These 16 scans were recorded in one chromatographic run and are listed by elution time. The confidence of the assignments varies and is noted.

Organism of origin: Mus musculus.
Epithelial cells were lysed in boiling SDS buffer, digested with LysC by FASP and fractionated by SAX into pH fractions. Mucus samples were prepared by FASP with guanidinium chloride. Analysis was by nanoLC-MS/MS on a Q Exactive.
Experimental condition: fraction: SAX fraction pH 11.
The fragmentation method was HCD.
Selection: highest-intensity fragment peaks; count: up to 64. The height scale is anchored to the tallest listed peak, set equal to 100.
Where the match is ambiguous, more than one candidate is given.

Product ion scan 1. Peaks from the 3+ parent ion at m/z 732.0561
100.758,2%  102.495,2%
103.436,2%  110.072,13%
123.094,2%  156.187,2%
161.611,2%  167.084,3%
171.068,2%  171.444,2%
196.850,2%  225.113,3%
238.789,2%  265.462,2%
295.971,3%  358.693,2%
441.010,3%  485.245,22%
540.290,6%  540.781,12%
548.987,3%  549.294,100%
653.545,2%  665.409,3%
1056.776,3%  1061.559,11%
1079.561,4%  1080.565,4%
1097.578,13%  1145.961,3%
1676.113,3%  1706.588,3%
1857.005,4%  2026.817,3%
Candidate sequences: none found

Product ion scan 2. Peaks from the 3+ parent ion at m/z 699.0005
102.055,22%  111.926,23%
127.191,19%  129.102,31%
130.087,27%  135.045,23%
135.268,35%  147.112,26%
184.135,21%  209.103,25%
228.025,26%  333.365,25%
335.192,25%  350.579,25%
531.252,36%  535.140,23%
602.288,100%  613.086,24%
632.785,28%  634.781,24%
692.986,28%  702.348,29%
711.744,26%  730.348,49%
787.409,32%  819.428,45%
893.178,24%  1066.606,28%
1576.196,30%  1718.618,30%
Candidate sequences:
- TDRSAAQQENSSPSRGSSTK isolated at M+1 - strong
Molecular formula: C80H136N30O36
Stretches of unproven order: T1-A5, Q8-S12, P13-S17, S18-T19
Annotated peaks: {"102.055": "immonium E", "129.102": "y1-H2O", "130.087": "y1-NH3", "147.112": "y1", "335.192": "y3", "531.252": "b5", "602.288": "b6", "692.986": "prec-NH3³⁺", "702.348": "a7", "730.348": "b7", "819.428": "y8"}

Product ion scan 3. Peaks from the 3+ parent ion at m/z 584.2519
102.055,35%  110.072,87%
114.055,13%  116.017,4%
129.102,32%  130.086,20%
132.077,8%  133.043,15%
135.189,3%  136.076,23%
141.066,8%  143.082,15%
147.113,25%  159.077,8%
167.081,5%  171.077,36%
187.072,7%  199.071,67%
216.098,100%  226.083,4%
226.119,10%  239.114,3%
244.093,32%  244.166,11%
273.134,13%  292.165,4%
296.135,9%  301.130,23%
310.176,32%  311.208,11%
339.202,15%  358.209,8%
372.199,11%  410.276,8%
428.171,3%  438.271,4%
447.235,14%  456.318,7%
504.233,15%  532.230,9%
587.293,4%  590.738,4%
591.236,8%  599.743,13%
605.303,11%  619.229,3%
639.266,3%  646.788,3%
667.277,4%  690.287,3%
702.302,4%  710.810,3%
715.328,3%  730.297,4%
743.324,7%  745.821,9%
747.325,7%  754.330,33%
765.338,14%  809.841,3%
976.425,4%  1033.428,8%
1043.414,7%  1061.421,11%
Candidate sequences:
- (+57.02)-GESQRC(+57.02)PNC(+57.02)GTHYK - moderate
Annotated peaks: {"102.055": "immonium E", "110.072": "immonium H", "129.102": "y1-H2O", "130.086": "y1-NH3", "133.043": "immonium C(cam)", "136.076": "immonium Y", "141.066": "internal-GT-H2O", "147.113": "y1", "159.077": "internal-GT", "216.098": "a2", "226.083": "b2-H2O", "239.114": "internal-TH", "244.093": "b2", "273.134": "internal-HY-CO", "292.165": "y2-H2O", "296.135": "internal-GTH", "301.130": "internal-HY", "310.176": "y2", "372.199": "internal-SQR", "428.171": "b7-NH3²⁺", "447.235": "y3", "532.230": "internal-SQRC(+57.02)", "587.293": "y5-H2O", "605.303": "y5", "646.788": "y10²⁺", "702.302": "y11-NH3²⁺", "710.810": "y11²⁺", "745.821": "y12-NH3²⁺", "747.325": "y6-H2O", "754.330": "y12²⁺", "765.338": "y6", "809.841": "y13-H2O²⁺", "976.425": "y8"}

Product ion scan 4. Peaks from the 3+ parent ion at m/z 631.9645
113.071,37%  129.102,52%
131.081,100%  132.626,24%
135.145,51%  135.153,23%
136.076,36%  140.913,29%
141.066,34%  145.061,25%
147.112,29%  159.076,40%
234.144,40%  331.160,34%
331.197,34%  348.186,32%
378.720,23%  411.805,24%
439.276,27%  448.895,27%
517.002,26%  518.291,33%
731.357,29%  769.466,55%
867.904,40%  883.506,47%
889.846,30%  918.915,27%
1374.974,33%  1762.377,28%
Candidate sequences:
- ASGSENEGDYNPGRKPSK isolated at M+1 - strong
Molecular formula: C77H121N25O31
Stretches of unproven order: A1-S2, G3-E5, N6-Y10, P12-K15
Annotated peaks: {"129.102": "y1-H2O", "131.081": "a2", "136.076": "immonium Y", "141.066": "b2-H2O", "145.061": "internal-SG", "147.112": "y1", "159.076": "b2", "234.144": "y2", "331.197": "y3", "439.276": "internal-PGRK", "731.357": "y13²⁺", "769.466": "y7", "867.904": "y16²⁺", "883.506": "y8"}

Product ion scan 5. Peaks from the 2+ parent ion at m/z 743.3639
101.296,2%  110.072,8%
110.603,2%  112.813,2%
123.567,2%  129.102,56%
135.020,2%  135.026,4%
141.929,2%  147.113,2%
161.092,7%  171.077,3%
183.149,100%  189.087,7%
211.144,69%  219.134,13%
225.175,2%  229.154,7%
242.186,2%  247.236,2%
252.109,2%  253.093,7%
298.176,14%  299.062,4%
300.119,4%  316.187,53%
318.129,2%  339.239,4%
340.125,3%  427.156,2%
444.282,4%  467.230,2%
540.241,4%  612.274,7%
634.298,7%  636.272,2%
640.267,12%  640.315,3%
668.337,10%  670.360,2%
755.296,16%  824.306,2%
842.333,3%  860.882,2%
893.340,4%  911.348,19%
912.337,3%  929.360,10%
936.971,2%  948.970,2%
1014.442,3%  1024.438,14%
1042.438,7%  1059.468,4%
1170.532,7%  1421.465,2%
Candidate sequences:
- TSEANHDSSLKPLS - very strong
Molecular formula: C61H100N18O25
Stretches of unproven order: T1-S2, A4-H6, L13-S14
Annotated peaks: {"110.072": "immonium H", "161.092": "a2", "171.077": "b2-H2O", "183.149": "internal-PL-CO", "189.087": "b2", "211.144": "internal-PL", "219.134": "y2", "242.186": "internal-LK", "252.109": "internal-NH", "253.093": "internal-HD", "298.176": "y3-H2O", "300.119": "b3-H2O", "316.187": "y3", "318.129": "b3", "339.239": "internal-LKP", "340.125": "internal-HDS", "427.156": "internal-HDSS", "444.282": "y4", "612.274": "a6", "634.298": "b12²⁺", "640.267": "b6", "640.315": "y12-H2O²⁺", "755.296": "b7", "842.333": "b8", "911.348": "b9-H2O", "912.337": "b9-NH3", "929.360": "b9", "1014.442": "a10", "1024.438": "b10-H2O", "1042.438": "b10", "1170.532": "b11"}

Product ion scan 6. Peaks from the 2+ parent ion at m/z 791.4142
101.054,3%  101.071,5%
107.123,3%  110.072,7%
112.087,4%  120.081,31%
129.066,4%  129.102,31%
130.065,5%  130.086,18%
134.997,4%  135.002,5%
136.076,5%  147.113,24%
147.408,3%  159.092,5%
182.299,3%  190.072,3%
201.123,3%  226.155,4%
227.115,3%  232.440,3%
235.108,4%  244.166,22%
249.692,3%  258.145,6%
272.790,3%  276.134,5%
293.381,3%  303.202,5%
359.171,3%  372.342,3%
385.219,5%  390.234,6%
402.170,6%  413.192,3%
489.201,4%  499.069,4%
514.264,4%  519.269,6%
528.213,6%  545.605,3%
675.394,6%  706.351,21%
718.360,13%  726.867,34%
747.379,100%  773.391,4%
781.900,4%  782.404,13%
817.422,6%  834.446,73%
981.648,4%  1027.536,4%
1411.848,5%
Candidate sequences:
- GAFSRLDPTGRFEK isolated at M+1 - moderate
Annotated peaks: {"101.071": "a2", "112.087": "immonium R-NH3", "120.081": "immonium F", "129.066": "b2", "129.102": "y1-H2O", "130.086": "y1-NH3", "147.113": "y1", "235.108": "internal-FS", "258.145": "y2-H2O", "276.134": "b3", "385.219": "internal-RLD", "519.269": "b5", "747.379": "b7", "781.900": "prec-H2O²⁺", "782.404": "prec-NH3²⁺", "817.422": "y7-NH3", "834.446": "y7"}

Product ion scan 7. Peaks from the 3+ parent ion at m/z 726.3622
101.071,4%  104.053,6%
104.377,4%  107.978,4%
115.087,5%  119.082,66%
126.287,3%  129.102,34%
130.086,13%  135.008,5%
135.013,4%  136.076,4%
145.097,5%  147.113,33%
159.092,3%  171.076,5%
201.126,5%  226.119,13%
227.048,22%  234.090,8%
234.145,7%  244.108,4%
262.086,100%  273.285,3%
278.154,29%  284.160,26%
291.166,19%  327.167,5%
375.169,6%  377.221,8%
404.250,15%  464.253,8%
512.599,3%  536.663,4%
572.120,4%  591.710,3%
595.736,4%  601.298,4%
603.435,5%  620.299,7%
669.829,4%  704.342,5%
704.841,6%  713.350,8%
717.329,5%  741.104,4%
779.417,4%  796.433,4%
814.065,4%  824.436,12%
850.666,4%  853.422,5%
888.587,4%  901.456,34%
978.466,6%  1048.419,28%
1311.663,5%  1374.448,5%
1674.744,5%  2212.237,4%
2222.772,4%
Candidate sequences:
- TC(+57.02)IPQNQTRVPC(+57.02)SAVSVMK isolated at M+1 - strong
Molecular formula: C89H154N28O29S3
Stretches of unproven order: T1-C2, P4-V10, P11-V15
Annotated peaks: {"101.071": "immonium Q", "104.053": "immonium M", "129.102": "y1-H2O", "130.086": "y1-NH3", "147.113": "y1", "234.090": "a2", "262.086": "b2", "278.154": "y2", "375.169": "b3", "377.221": "y3", "464.253": "y4", "901.456": "y16²⁺", "978.466": "y9"}

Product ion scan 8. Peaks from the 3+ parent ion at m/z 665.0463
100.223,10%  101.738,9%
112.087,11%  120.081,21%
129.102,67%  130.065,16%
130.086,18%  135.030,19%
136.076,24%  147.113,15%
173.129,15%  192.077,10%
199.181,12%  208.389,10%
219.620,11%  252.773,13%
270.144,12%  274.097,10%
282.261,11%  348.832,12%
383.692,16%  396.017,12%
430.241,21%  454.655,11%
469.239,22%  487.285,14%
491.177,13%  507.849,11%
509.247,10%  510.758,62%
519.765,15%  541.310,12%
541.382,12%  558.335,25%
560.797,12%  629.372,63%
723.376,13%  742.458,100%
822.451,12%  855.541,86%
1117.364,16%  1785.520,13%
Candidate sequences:
- KQDHTIVDTVLLAPRSAK isolated at M+1 - very strong
Molecular formula: C87H150N26O27
Stretches of unproven order: K1-H4, T5-I6, P14-A17
Annotated peaks: {"112.087": "immonium R-NH3", "120.081": "b2-H2O²⁺", "129.102": "y1-H2O", "130.086": "y1-NH3", "147.113": "y1", "469.239": "b8²⁺", "509.247": "b4", "510.758": "b9-H2O²⁺", "519.765": "b9²⁺", "541.310": "y5-NH3", "558.335": "y5", "629.372": "y6", "723.376": "b6", "742.458": "y7", "822.451": "b7", "855.541": "y8"}

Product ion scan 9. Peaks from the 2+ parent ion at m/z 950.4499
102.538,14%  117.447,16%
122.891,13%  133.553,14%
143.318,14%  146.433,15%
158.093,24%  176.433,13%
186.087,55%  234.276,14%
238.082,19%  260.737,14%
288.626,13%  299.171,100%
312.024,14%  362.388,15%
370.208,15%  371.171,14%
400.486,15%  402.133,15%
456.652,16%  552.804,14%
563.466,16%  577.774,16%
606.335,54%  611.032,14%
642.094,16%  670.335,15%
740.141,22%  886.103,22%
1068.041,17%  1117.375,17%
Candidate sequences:
- NALANPLYC(+57.02)PDYRM(+15.99)GK isolated at M+1 - moderate
Annotated peaks: {"158.093": "a2", "186.087": "b2", "299.171": "b3", "370.208": "b4", "606.335": "y5-CH4SO", "670.335": "y5"}

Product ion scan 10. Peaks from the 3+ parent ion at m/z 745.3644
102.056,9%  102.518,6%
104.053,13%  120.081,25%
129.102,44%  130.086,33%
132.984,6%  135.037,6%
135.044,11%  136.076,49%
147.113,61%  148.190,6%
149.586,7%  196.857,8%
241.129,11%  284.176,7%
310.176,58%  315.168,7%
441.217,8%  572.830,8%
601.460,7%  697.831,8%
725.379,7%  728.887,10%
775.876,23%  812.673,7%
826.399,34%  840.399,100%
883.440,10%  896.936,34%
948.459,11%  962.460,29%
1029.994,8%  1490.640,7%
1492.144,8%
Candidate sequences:
- TRMQNQRSTGSFVGELMYK isolated at M+1 - strong
Molecular formula: C94H153N29O30S2
Stretches of unproven order: T1-F12, V13-G14
Annotated peaks: {"102.056": "immonium E", "104.053": "immonium M", "120.081": "immonium F", "129.102": "y1-H2O", "130.086": "y1-NH3", "136.076": "immonium Y", "147.113": "y1", "241.129": "b2-NH3", "310.176": "y2", "441.217": "y3", "697.831": "b12²⁺", "775.876": "b14²⁺", "840.399": "b15²⁺", "896.936": "b16²⁺", "962.460": "b17²⁺"}

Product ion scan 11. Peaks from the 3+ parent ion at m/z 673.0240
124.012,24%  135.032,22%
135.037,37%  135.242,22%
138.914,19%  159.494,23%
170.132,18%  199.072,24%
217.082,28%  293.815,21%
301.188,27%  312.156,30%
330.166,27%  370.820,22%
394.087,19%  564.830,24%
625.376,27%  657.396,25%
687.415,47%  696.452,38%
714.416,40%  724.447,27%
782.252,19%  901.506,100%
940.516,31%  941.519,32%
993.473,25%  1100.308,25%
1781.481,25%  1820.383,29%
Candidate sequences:
- NLRIQVSETC(+57.02)TGPTLQAK isolated at M+1 - strong
Molecular formula: C84H146N26O29S
Stretches of unproven order: N1-Q5, S7-E8, T9-T11, P13-K18
Annotated peaks: {"625.376": "b5", "657.396": "y6", "696.452": "a6", "714.416": "y7", "724.447": "b6", "940.516": "b8", "941.519": "b8 iso1"}

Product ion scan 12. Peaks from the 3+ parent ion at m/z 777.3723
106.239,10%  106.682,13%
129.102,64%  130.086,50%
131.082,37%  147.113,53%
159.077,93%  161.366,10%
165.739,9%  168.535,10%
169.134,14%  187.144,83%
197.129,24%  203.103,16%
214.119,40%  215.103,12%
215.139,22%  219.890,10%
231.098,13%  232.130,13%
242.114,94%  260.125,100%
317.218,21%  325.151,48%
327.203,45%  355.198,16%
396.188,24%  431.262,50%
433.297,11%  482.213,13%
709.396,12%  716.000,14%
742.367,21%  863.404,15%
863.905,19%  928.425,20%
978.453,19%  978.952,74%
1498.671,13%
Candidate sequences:
- TGTLTENEMQFREC(+57.02)SINGLK isolated at M+2 - strong
Molecular formula: C96H158N28O35S2
Stretches of unproven order: T1-G2, T5-E6, N7-I16, G18-L19
Annotated peaks: {"129.102": "y1-H2O", "130.086": "y1-NH3", "131.082": "a2", "147.113": "y1", "159.077": "b2", "187.144": "internal-TL-CO", "197.129": "internal-TL-H2O", "203.103": "internal-TE-CO", "215.139": "internal-TL", "231.098": "internal-TE", "232.130": "a3", "242.114": "b3-H2O", "260.125": "b3", "317.218": "y3", "355.198": "b4-H2O", "431.262": "y4", "863.404": "y14²⁺", "863.905": "y14²⁺ iso1", "978.453": "y16²⁺", "978.952": "y16²⁺ iso1"}

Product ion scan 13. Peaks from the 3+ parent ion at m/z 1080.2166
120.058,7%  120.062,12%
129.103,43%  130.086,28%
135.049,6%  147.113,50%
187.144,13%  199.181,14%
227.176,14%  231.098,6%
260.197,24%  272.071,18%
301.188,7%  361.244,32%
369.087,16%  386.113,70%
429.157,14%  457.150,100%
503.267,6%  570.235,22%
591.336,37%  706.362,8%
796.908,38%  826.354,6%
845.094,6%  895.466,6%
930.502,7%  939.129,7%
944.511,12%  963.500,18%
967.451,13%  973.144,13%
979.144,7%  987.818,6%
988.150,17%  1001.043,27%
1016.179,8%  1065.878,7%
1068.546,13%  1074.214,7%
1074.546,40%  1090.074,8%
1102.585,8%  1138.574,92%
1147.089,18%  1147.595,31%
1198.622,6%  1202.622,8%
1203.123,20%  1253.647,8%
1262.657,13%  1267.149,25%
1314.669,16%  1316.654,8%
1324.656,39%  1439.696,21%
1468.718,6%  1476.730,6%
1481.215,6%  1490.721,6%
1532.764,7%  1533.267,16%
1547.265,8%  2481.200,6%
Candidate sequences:
- C(+57.02)Q(-17.03)NALQQVVARQGRPVVIC(+57.02)DKEDTETIK - weak
- C(+57.02)QN(-17.03)ALQQVVARQGRPVVIC(+57.02)DKEDTETIK - very weak
Too few site-determining ions to place the modification firmly.
Annotated peaks, taking the likeliest candidate: {"129.103": "y1-H2O", "130.086": "y1-NH3", "147.113": "y1", "231.098": "internal-TE", "260.197": "y2", "272.071": "b2", "361.244": "y3", "369.087": "b3-NH3", "386.113": "b3", "429.157": "a4", "457.150": "b4", "570.235": "b5", "591.336": "y5", "706.362": "y6", "796.908": "b14²⁺", "826.354": "b7", "944.511": "b17²⁺", "963.500": "y8", "1001.043": "b18²⁺", "1074.214": "prec-H2O³⁺", "1074.546": "prec-NH3³⁺", "1138.574": "b20²⁺", "1202.622": "b21²⁺", "1203.123": "b21²⁺ iso1", "1262.657": "y22-NH3²⁺", "1267.149": "b22²⁺", "1324.656": "b23²⁺", "1439.696": "b25²⁺", "1481.215": "b26-H2O²⁺", "1532.764": "y13-NH3"}

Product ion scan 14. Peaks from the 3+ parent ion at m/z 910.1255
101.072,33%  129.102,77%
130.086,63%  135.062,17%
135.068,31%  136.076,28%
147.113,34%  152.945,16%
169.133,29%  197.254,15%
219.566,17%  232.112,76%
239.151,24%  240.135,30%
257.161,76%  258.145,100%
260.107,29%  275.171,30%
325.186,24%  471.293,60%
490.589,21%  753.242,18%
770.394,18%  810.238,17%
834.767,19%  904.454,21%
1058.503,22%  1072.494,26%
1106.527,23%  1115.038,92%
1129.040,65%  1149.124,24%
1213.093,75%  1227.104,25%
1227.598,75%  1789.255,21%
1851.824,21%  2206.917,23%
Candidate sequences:
- C(+57.02)VLDSC(+57.02)RSLEAEGFRVTYLPVQK isolated at M+1 - weak
Annotated peaks: {"101.072": "immonium Q", "129.102": "y1-H2O", "130.086": "y1-NH3", "136.076": "immonium Y", "147.113": "y1", "232.112": "a2", "257.161": "y2-H2O", "258.145": "y2-NH3", "260.107": "b2", "275.171": "y2", "325.186": "internal-PVQ", "471.293": "y4", "1072.494": "b18²⁺", "1129.040": "b19²⁺", "1227.104": "b21²⁺", "1227.598": "b21²⁺ iso1"}

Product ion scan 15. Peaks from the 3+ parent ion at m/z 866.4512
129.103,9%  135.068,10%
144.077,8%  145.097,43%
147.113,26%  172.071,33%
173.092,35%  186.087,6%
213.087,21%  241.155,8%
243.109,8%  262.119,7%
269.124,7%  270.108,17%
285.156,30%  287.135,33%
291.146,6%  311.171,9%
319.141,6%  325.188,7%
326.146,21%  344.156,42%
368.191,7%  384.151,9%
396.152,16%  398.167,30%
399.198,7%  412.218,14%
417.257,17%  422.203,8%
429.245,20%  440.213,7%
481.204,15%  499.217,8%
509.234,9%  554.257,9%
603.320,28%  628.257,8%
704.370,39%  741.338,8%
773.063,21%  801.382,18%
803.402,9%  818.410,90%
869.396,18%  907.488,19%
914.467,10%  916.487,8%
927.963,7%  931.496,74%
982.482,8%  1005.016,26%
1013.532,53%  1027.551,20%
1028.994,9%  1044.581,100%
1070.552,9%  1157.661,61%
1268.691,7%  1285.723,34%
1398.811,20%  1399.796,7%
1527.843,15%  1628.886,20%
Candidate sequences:
- TANGLNPDGQTELQILLNTGENRK isolated at M+1 - very strong
Molecular formula: C108H182N34O40
Stretches of unproven order: T1-A2, P7-D8, G9-Q10, G20-E21, N22-R23
Annotated peaks: {"129.103": "y1-H2O", "144.077": "internal-NG-CO", "145.097": "a2", "147.113": "y1", "172.071": "internal-NG", "173.092": "b2", "186.087": "internal-AN", "213.087": "internal-PD", "243.109": "internal-ANG", "269.124": "b3-H2O", "270.108": "b3-NH3", "285.156": "internal-NGL", "287.135": "b3", "325.188": "internal-LNP", "326.146": "b4-H2O", "344.156": "b4", "384.151": "internal-NPDG", "398.167": "internal-PDGQ", "399.198": "internal-NGLN", "417.257": "y3", "440.213": "b5-NH3", "499.217": "internal-PDGQT", "554.257": "b6-NH3", "603.320": "y5", "628.257": "internal-PDGQTE", "704.370": "y6", "801.382": "y7-NH3", "818.410": "y7", "907.488": "y16²⁺", "914.467": "y8-NH3", "931.496": "y8", "1005.016": "y18-NH3²⁺", "1013.532": "y18²⁺", "1027.551": "y9-NH3", "1044.581": "y9", "1070.552": "y19²⁺", "1157.661": "y10", "1268.691": "y11-NH3", "1285.723": "y11", "1398.811": "y12", "1527.843": "y13", "1628.886": "y14"}

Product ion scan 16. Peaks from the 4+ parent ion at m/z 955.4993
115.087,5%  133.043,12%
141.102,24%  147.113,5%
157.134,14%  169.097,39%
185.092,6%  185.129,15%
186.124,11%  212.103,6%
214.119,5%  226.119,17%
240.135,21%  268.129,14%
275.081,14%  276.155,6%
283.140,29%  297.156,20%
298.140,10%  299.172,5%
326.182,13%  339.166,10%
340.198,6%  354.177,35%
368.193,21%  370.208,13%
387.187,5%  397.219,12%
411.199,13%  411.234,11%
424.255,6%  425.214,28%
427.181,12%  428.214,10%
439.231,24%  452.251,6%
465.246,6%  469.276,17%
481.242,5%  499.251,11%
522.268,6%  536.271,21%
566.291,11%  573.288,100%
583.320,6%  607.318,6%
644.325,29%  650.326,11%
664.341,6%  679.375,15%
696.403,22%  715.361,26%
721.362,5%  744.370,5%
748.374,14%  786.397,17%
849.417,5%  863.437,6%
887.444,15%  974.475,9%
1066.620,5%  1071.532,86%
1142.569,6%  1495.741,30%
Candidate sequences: unknown